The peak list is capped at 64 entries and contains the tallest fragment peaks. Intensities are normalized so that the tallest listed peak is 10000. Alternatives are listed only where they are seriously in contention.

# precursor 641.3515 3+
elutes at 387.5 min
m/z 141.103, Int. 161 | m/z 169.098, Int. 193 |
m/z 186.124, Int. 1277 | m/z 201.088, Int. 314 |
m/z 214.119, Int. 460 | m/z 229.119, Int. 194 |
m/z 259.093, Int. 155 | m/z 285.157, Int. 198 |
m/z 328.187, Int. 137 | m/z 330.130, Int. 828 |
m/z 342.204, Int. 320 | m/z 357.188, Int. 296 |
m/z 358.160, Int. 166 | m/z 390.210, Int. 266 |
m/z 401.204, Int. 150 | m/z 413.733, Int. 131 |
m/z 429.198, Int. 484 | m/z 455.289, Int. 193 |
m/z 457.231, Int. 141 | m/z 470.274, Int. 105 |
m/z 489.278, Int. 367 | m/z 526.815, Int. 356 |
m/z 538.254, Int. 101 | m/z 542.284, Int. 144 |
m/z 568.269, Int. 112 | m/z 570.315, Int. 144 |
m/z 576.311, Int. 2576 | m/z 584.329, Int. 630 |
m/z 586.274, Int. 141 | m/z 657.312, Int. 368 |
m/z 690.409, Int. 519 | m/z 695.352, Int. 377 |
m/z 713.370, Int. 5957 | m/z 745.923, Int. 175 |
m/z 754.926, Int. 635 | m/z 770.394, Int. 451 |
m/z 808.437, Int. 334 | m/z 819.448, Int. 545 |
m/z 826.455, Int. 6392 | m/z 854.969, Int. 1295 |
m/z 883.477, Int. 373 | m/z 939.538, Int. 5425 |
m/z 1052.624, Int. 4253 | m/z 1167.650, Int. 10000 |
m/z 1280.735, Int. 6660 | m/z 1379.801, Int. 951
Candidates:
  NVAEEVIDLLLHSVQSR (confidence 99%)
Chemical formula: C83H140N24O28
Calculated mass: 1921.0269 Da
Share of listed intensity explained: 95%
Cleavages seen: 13 of 16
Source protein: Signal recognition particle protein, putative (BN1205_079880, V4ZHI2)
Protein's organism: Toxoplasma gondii
Order not shown by the fragments: N1-V2, Q15-R17
Matched peaks:
m/z 141.103, Int. 161 "?" | m/z 169.098, Int. 193 "?" |
m/z 186.124, Int. 1277 "a2" | m/z 201.088, Int. 314 "AE internal" |
m/z 214.119, Int. 460 "b2" | m/z 229.119, Int. 194 "EV internal" |
m/z 259.093, Int. 155 "EE internal" | m/z 285.157, Int. 198 "b3" |
m/z 328.187, Int. 137 "VID internal" | m/z 330.130, Int. 828 "AEE internal" |
m/z 342.204, Int. 320 "EVI internal" | m/z 357.188, Int. 296 "y6^2+" |
m/z 358.160, Int. 166 "EEV internal" | m/z 390.210, Int. 266 "y3" |
m/z 401.204, Int. 150 "?" | m/z 413.733, Int. 131 "y7^2+" |
m/z 429.198, Int. 484 "VAEE internal" | m/z 455.289, Int. 193 "IDLL internal" |
m/z 457.231, Int. 141 "EVID internal" | m/z 470.274, Int. 105 "y8^2+" |
m/z 489.278, Int. 367 "y4" | m/z 526.815, Int. 356 "y9^2+" |
m/z 538.254, Int. 101 "?" | m/z 542.284, Int. 144 "?" |
m/z 568.269, Int. 112 "?" | m/z 570.315, Int. 144 "y15^3+" |
m/z 576.311, Int. 2576 "y5" | m/z 584.329, Int. 630 "y10^2+" |
m/z 586.274, Int. 141 "?" | m/z 657.312, Int. 368 "?" |
m/z 690.409, Int. 519 "y12^2+" | m/z 695.352, Int. 377 "?" |
m/z 713.370, Int. 5957 "y6" | m/z 745.923, Int. 175 "y13-H2O^2+" |
m/z 754.926, Int. 635 "y13^2+" | m/z 770.394, Int. 451 "?" |
m/z 808.437, Int. 334 "y7-H2O" | m/z 819.448, Int. 545 "y14^2+" |
m/z 826.455, Int. 6392 "y7" | m/z 854.969, Int. 1295 "y15^2+" |
m/z 883.477, Int. 373 "?" | m/z 939.538, Int. 5425 "y8" |
m/z 1052.624, Int. 4253 "y9" | m/z 1167.650, Int. 10000 "y10" |
m/z 1280.735, Int. 6660 "y11" | m/z 1379.801, Int. 951 "y12"

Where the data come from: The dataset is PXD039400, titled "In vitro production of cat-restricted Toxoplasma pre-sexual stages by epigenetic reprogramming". The study's record names Homo sapiens and Toxoplasma gondii RH. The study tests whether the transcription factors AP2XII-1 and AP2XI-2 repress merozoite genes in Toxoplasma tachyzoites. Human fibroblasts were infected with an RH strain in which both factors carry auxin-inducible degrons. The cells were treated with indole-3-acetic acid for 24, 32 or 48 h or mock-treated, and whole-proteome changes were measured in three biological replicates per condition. Sample details: strain: RH AP2XII-1 mAID / AP2XI-2 mAID; material: infected human foreskin fibroblast cells; genotype: AP2XII-1 and AP2XI-2 conditional double knockdown (auxin-inducible degron); treatment: indole-3-acetic acid (AP2 depletion); time: 48 h; medium: DMEM with 10% fetal bovine serum. enzyme=trypsin. The spectra were recorded on Q Exactive HF.